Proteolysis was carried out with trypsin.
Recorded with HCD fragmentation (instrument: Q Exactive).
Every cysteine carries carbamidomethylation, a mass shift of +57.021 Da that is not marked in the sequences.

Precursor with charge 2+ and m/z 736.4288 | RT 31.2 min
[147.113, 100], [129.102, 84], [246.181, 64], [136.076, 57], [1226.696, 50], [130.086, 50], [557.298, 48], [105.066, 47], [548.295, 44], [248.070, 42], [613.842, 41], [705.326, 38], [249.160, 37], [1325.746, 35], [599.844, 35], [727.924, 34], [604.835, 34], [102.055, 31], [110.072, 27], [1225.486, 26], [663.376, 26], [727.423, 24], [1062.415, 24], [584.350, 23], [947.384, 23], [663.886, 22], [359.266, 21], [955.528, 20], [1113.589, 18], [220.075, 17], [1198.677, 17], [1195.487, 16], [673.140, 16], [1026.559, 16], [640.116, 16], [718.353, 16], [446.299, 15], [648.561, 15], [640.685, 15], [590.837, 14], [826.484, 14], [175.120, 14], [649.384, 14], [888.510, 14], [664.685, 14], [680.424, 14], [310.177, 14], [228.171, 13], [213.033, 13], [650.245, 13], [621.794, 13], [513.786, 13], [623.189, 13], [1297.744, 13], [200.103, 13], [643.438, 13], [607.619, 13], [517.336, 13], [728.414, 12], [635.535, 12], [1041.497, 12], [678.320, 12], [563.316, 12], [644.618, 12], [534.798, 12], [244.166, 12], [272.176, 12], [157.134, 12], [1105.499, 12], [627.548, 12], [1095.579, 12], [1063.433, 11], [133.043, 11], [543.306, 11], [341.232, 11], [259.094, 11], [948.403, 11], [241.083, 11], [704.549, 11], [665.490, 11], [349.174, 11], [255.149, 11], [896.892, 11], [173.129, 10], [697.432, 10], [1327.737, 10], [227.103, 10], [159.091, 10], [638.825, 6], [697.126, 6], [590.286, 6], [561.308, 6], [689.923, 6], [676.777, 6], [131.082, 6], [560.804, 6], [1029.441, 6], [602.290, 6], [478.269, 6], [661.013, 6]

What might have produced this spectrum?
{"ALRKDIEEASLVK": "99%"}

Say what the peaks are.
147.11 [y1]; 246.18 [y2]; 359.27 [y3]; 446.30 [y4]; 517.34 [y5]; 888.51 [y8]; 341.23 [b3]; 584.35 [b5]; 697.43 [b6]; 826.48 [b7]; 955.53 [b8]; 478.27 [b8++]; 1026.56 [b9]; 513.79 [b9++]; 1113.59 [b10]; 557.30 [b10++]; 1226.70 [b11]; 613.84 [b11++]; 1325.75 [b12]; 663.38 [b12++]; 129.10 [y1-H2O]; 130.09 [y1-NH3]; 228.17 [y2-H2O]; 1095.58 [b10-H2O]; 548.30 [b10-H2O++]; 604.84 [b11-H2O++]; 157.13 [a2]; 1198.68 [a11]; 1297.74 [a12]; 727.42 [p-H2O++]; 727.92 [p-NH3++]; 102.06 [imm E]